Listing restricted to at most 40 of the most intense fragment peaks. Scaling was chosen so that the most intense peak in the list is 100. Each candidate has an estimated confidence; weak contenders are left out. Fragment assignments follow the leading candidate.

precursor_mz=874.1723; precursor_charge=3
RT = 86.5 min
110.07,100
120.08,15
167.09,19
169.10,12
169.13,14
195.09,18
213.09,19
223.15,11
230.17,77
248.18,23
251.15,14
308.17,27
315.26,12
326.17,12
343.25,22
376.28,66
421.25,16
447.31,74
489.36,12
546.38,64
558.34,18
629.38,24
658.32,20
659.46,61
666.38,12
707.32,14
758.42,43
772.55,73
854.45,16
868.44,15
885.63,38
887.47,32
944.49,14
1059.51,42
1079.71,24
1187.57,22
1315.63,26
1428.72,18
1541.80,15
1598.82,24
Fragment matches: 110.07 [imm. H]; 167.09 [internal GH-CO]; 195.09 [internal GH]; 223.15 [internal HL-CO]; 230.17 [intact tag]; 251.15 [internal HL]; 308.17 [internal LGH]; 315.26 [a1]; 343.25 [b1]; 376.28 [y1]; 421.25 [internal LLGH]; 447.31 [y2]; 546.38 [y3]; 558.34 [b3]; 629.38 [b4]; 659.46 [y4]; 758.42 [b5]; 772.55 [y5]; 868.44 [b14(2+)]; 885.63 [y6]; 887.47 [b6]; 944.49 [b7]; 1059.51 [b8]; 1079.71 [y8]; 1187.57 [b9]; 1315.63 [b10]; 1428.72 [b11]; 1541.80 [b12]; 1598.82 [b13]
Likeliest peptide: [TMT6plex]-ISQAEEGDQQLLGHLLLVAK[TMT6plex]
Confidence in the match: 0.99
Not ruled out: none
Modified residues: a TMT 6/10/11-plex tag on the N-terminus and a TMT 6/10/11-plex tag on K20
Elemental formula: C111[13C]8H200N28[15N]2O35
Monoisotopic mass: 2619.5001 Da
Mass error: -1.9 ppm
Source protein: Histidine triad nucleotide binding protein 2 (HINT2, F7D5N4)
Residues: 90-109
Observed mass: 2619.495 Da
Stretches of unproven order: S2-Q3

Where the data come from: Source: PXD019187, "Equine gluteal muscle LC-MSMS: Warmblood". The material is from Equus caballus. Recorded for this sample: strain: Warmblood; material: gluteus medius muscle; mixed groups: myofibrillar myopathy and control horses in one TMT10 set; extract: RIPA buffer protein extract, tryptic peptides. Digested with trypsin. Instrument: Q Exactive HF.